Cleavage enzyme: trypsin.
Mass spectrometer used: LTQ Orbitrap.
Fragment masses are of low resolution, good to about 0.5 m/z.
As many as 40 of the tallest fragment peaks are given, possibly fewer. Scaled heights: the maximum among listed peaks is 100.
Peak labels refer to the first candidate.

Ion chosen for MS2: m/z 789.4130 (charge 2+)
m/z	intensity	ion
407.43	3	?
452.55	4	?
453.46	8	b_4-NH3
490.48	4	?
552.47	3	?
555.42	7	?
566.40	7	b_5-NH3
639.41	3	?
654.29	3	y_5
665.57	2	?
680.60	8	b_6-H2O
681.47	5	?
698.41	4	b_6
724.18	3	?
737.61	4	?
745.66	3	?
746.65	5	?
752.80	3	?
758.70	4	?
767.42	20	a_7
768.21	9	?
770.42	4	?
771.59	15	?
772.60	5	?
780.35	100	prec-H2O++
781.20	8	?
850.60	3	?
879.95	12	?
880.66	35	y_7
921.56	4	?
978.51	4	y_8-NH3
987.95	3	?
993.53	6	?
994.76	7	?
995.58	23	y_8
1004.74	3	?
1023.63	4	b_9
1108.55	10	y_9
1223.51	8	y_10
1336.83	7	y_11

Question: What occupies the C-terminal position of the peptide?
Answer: The residue is lysine (K).

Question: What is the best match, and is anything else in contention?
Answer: {"QLLDLDPEVEC[Carbamidomethyl]LK[Label:13C(6)]": "almost certain"}

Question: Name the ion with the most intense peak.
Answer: The peak at m/z 780.35 comes from prec-H2O++, that is, the whole peptide after loss of water.

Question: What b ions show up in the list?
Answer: b6 and b9.

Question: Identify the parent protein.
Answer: Golgi phosphoprotein 3 (Golph3, Q9CRA5), residues 270 to 282.

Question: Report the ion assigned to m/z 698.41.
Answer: The ion b_6 accounts for m/z 698.41: the first 6 residues (QLLDLD), charge 1+.